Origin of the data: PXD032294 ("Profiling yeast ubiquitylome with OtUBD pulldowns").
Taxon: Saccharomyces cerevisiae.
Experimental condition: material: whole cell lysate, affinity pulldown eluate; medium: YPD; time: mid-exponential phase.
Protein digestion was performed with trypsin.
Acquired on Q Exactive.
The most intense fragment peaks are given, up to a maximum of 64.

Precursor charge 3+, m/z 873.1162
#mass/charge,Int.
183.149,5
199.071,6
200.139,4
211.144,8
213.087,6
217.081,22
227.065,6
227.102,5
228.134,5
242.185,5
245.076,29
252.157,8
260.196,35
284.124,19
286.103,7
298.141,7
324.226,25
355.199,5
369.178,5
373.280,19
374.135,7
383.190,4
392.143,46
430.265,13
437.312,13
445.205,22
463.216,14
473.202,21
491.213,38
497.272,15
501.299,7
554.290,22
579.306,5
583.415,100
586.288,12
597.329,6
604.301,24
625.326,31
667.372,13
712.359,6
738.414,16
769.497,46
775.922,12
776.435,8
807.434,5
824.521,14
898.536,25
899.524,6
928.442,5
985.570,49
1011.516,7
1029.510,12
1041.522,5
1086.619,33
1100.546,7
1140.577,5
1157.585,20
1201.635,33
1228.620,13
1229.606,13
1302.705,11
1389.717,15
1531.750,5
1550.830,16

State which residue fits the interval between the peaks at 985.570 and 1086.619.
Peak-to-peak difference 101.049; matches threonine (T), residue mass 101.048.

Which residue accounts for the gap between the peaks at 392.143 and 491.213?
They sit 99.070 apart, and that matches valine (V) (residue mass 99.068).

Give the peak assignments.
260.20	y_2 +LK
373.28	y_3 +L
583.42	y_5 +PL
769.50	y_6 +W
898.54	y_7 +E
985.57	y_8 +S
1086.62	y_9 +T
1201.64	y_10 +D
1302.71	y_11 +T
1389.72	y_12 +S
245.08	b_2 +ED
392.14	b_3 +F
491.21	b_4 +V
604.30	b_5 +I
1029.51	b_9
1100.55	b_10 +A
1157.59	b_11 +G
1228.62	b_12 +A
1531.75	b_15 +STD
242.19	y_2-H2O
227.07	b_2-H2O
374.14	b_3-H2O
473.20	b_4-H2O
586.29	b_5-H2O
1011.52	b_9-H2O
217.08	a_2
463.22	a_4
183.15	int. PL-CO
211.14	int. PL
227.10	int. PE
298.14	int. PEA
324.23	int. PLL
355.20	int. KPE
369.18	int. PEAA
437.31	int. PLLL

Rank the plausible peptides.
EDFVIKPEAAGASTDTSEWPLLLK (0.99)

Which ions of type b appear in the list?
b2, b3, b4, b5, b9, b10, b11, b12 and b15.

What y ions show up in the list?
y2, y3, y5, y6, y7, y8, y9, y10, y11 and y12.